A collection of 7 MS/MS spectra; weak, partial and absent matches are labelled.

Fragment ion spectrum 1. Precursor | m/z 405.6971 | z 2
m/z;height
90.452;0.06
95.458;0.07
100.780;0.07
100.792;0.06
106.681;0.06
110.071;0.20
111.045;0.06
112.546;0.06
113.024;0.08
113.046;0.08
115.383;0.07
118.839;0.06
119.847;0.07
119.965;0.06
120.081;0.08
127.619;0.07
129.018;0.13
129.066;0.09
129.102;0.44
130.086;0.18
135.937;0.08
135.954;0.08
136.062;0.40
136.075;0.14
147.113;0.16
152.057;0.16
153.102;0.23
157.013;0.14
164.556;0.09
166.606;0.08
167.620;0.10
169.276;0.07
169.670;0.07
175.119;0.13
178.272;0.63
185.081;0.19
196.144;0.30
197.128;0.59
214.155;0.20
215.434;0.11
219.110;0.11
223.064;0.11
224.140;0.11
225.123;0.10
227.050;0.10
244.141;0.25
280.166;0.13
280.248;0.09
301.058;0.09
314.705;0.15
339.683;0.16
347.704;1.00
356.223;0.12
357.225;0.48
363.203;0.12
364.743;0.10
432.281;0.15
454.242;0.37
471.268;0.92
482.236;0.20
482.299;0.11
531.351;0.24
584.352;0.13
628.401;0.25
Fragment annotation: no ion series assigned
Leading candidate: no confident match

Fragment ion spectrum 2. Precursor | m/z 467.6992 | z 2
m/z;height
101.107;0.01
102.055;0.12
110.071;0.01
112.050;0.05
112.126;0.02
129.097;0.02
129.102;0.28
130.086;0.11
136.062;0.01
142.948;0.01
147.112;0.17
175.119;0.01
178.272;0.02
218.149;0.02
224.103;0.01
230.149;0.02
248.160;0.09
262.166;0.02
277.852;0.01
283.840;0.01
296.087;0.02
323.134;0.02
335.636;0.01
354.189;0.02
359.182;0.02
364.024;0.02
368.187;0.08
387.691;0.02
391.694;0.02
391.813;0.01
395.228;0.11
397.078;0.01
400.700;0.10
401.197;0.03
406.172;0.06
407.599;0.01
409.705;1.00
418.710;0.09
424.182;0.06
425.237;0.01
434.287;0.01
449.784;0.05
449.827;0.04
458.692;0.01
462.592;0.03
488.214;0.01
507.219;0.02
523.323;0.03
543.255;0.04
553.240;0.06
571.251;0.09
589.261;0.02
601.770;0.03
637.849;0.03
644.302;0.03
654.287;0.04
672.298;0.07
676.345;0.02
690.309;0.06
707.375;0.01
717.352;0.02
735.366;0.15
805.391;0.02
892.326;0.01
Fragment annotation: 147.112 is y(1) | 248.160 is y(2) | 395.228 is y(3) | 654.287 is y(6) | 129.102 is y(1)-H2O | 130.086 is y(1)-NH3 | 230.149 is y(2)-H2O | 589.261 is b(6)-H3PO4 | 690.309 is b(7)-H3PO4 | 418.710 is precursor-H3PO4(2+) | 458.692 is precursor-H2O(2+) | 101.107 is imm K
Leading candidate: LS[Phospho]GSDFTK, probability 0.90; LSGS[Phospho]DFTK, probability 0.10
The peaks do not settle the modification site.
Modifications: phosphorylation on S2; Molecular formula: C37H60N9O17P; Calculated monoisotopic mass: 933.3845 Da; Mass error: -0.7 ppm; Share of listed intensity explained: 27%

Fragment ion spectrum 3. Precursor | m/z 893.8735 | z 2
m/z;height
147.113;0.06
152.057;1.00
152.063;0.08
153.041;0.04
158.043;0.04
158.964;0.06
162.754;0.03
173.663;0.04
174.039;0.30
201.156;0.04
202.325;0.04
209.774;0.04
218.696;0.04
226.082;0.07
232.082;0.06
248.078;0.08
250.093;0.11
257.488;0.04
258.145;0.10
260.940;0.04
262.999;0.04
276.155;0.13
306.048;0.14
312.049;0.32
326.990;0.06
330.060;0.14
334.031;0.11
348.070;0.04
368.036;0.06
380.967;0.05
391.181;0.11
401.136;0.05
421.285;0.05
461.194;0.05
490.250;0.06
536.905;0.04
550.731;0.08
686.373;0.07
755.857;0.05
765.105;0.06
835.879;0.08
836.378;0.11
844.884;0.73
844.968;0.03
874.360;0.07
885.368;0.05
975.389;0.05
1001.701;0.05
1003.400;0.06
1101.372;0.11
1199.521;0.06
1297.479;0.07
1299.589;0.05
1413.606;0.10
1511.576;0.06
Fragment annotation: 147.113 is y(1) | 276.155 is y(2) | 391.181 is y(3) | 490.250 is y(4) | 686.373 is y(6) | 1101.372 is b(9) | 1511.576 is b(13) | 258.145 is y(2)-H2O | 874.360 is b(8)-H3PO4 | 1003.400 is b(9)-H3PO4 | 550.731 is b(10)-H3PO4(2+) | 1199.521 is b(11)-H3PO4 | 1413.606 is b(13)-H3PO4 | 844.884 is precursor-H3PO4(2+)
Leading candidate: S[Phospho]RDSESTEEPVVDEK, probability 0.35; SRDSES[Phospho]TEEPVVDEK, probability 0.30; SRDS[Phospho]ESTEEPVVDEK, probability 0.20; SRDSEST[Phospho]EEPVVDEK, probability 0.15
The peaks do not settle the modification site.

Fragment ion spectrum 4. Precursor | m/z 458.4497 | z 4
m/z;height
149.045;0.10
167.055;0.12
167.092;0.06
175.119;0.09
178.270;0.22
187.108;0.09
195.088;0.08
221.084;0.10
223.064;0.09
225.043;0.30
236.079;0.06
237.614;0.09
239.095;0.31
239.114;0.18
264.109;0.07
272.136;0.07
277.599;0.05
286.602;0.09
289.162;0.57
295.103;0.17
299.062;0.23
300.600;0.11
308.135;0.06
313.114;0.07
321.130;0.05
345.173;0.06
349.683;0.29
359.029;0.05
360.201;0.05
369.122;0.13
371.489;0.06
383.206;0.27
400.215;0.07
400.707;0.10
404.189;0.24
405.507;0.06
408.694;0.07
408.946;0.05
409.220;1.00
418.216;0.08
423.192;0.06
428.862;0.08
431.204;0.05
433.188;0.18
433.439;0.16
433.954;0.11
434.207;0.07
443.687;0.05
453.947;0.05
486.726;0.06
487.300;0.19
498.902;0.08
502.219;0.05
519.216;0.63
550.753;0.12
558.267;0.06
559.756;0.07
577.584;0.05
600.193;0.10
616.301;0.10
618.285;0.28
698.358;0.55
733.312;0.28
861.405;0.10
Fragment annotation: 175.119 is y(1) | 289.162 is y(2) | 404.189 is y(3) | 519.216 is y(4) | 618.285 is y(5) | 733.312 is y(6) | 861.405 is y(7) | 431.204 is y(7)(2+) | 559.756 is y(9)(2+) | 616.301 is y(10)(2+) | 433.188 is y(14)(4+) | 239.114 is b(2) | 600.193 is b(5) | 300.600 is b(5)(2+) | 272.136 is y(2)-NH3 | 486.726 is y(8)-NH3(2+) | 550.753 is y(9)-H2O(2+) | 308.135 is b(3)-H3PO4 | 223.064 is b(4)-H2O(2+) | 502.219 is b(5)-H3PO4 | 558.267 is b(10)-H3PO4(2+) | 433.954 is precursor-H3PO4(4+) | 453.947 is precursor-H2O(4+) | 433.439 is y(14)(4+) isotope | 434.207 is precursor-H3PO4(4+) isotope
Leading candidate: THS[Phospho]GHLEQKDVDDNR, probability 0.95
Modifications: phosphorylation on S3; Molecular formula: C70H112N25O31P; Calculated monoisotopic mass: 1829.7694 Da; Mass error: +0.2 ppm; Share of listed intensity explained: 41%

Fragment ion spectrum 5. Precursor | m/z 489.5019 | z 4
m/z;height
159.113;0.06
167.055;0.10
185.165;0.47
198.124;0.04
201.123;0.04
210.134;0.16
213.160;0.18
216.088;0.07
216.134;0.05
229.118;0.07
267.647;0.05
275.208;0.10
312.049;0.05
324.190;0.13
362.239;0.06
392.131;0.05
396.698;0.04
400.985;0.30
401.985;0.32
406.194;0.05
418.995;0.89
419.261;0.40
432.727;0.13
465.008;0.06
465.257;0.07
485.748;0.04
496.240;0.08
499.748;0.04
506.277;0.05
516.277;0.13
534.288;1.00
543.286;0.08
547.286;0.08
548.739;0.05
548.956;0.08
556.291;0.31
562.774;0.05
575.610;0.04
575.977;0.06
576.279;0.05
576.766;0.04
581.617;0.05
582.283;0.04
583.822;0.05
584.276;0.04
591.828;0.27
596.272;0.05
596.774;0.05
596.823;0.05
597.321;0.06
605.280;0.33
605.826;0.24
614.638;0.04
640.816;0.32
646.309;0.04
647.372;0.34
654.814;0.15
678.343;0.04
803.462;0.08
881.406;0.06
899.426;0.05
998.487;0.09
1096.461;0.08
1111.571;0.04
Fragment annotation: 275.208 is y(2) | 362.239 is y(3) | 419.261 is y(4) | 210.134 is y(4)(2+) | 534.288 is y(5) | 267.647 is y(5)(2+) | 647.372 is y(6) | 324.190 is y(6)(2+) | 803.462 is y(8) | 581.617 is y(15)(3+) | 614.638 is y(16)(3+) | 213.160 is b(2) | 576.766 is b(9)(2+) | 605.280 is b(10)(2+) | 654.814 is b(11)(2+) | 516.277 is y(5)-H2O | 1111.571 is b(10)-H3PO4 | 556.291 is b(10)-H3PO4(2+) | 596.272 is b(10)-H2O(2+) | 605.826 is b(11)-H3PO4(2+) | 185.165 is a(2) | 465.008 is precursor-H3PO4(4+) | 198.124 is int(SK-H2O) | 201.123 is int(VE-CO) | 216.134 is int(SK) | 229.118 is int(VE) | 543.286 is int(EKRE) | 465.257 is precursor-H3PO4(4+) isotope | 596.774 is b(10)-H2O(2+) isotope
Leading candidate: LVEKRES[Phospho]TEGVLDGSKK, probability 0.65; LVEKREST[Phospho]EGVLDGSKK, probability 0.35
The peaks do not settle the modification site.

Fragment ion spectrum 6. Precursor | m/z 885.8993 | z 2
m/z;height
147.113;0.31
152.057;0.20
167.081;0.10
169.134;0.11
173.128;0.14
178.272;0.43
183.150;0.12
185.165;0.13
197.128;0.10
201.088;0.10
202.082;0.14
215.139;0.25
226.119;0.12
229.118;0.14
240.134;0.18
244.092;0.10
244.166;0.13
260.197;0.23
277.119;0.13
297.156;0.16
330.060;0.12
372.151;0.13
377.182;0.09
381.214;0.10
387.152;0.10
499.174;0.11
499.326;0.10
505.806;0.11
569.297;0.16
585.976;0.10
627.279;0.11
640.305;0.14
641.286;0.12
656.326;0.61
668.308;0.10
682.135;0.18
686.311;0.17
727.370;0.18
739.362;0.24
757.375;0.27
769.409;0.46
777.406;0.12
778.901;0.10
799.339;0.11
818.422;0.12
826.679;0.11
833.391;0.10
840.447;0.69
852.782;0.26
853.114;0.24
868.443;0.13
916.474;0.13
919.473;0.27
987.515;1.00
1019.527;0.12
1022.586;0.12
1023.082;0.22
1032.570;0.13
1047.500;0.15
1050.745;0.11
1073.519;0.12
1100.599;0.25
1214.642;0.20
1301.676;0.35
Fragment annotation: 147.113 is y(1) | 381.214 is y(3) | 569.297 is y(5) | 656.326 is y(6) | 769.409 is y(7) | 840.447 is y(8) | 987.515 is y(9) | 1100.599 is y(10) | 1214.642 is y(11) | 1301.676 is y(12) | 202.082 is b(2) | 372.151 is b(4)-H3PO4 | 686.311 is b(7)-H3PO4
Leading candidate: SNS[Phospho]TSNLFALSSTFSK, probability 0.65; S[Phospho]NSTSNLFALSSTFSK, probability 0.25; SNST[Phospho]SNLFALSSTFSK, probability 0.10
The peaks do not settle the modification site.

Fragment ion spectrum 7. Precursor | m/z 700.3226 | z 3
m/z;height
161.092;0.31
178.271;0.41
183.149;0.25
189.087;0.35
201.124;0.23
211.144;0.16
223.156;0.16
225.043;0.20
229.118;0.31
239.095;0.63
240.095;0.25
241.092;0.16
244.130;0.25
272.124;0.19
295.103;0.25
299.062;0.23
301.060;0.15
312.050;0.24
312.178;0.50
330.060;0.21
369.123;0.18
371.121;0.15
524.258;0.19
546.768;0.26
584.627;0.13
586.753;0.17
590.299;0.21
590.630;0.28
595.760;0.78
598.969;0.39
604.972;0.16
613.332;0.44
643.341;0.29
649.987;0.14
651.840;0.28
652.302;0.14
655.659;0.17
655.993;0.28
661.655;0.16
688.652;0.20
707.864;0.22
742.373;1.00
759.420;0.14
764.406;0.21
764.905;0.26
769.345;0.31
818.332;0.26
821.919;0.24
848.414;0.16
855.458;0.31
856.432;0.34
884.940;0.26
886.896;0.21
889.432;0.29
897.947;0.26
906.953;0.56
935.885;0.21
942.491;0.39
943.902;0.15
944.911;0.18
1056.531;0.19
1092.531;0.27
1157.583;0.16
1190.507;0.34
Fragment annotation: 613.332 is y(5) | 742.373 is y(6) | 855.458 is y(7) | 942.491 is y(8) | 1056.531 is y(9) | 1157.583 is y(10) | 643.341 is y(11)(2+) | 707.864 is y(12)(2+) | 764.406 is y(13)(2+) | 821.919 is y(14)(2+) | 189.087 is b(2) | 856.432 is y(15)-H3PO4(2+) | 906.953 is y(16)-H3PO4(2+) | 272.124 is b(3)-H2O | 161.092 is a(2) | 764.905 is y(13)(2+) isotope
Leading candidate: STTS[Phospho]DIEKTNSLESEHLK, probability 0.80; STT[Phospho]SDIEKTNSLESEHLK, probability 0.15
The peaks do not settle the modification site.

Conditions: Species in the dataset: Saccharomyces cerevisiae and Homo sapiens. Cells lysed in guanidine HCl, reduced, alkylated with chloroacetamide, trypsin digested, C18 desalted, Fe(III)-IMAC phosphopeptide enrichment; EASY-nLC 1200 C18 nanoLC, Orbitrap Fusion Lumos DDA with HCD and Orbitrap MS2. Instrument for these spectra: Orbitrap Fusion Lumos.